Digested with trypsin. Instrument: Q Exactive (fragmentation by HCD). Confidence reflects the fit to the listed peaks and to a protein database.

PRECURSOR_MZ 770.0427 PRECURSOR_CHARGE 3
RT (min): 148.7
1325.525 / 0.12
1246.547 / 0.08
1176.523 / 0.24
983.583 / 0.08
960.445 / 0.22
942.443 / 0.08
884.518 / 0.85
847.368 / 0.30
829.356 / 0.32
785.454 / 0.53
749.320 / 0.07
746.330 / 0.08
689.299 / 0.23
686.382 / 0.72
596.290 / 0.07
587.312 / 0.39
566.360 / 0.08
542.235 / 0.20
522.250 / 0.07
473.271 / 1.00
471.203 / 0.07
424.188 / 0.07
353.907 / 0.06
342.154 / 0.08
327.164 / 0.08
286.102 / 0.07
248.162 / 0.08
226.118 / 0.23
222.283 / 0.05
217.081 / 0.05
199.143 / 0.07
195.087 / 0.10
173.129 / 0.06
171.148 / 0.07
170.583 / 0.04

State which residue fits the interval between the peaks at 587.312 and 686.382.
Spacing 99.070 -> valine (V), residue mass 99.068.

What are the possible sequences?
GHFEAFGTLTDC(mmts)VVVVNPQTK
Reliability: 0.99
Other possibilities: -

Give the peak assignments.
* 171.148 = int. VV-CO
* 195.087 = b(2)
* 199.143 = int. VV
* 217.081 = int. TD
* 226.118 = int. PQ
* 248.162 = y(2)
* 327.164 = int. PQT
* 342.154 = b(3)
* 424.188 = b(8) 2+
* 471.203 = b(4)
* 473.271 = y(4)
* 522.250 = b(10)-H2O 2+
* 542.235 = b(5)
* 587.312 = y(5)
* 686.382 = y(6)
* 689.299 = b(6)
* 746.330 = b(7)
* 785.454 = y(7)
* 829.356 = b(8)-H2O
* 847.368 = b(8)
* 884.518 = y(8)
* 942.443 = b(9)-H2O
* 960.445 = b(9)
* 983.583 = y(9)
* 1176.523 = b(11)
* 1325.525 = b(12)

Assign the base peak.
The peak at m/z 473.271 is assigned to y(4), which represents the last 4 residues (PQTK), charge 1+.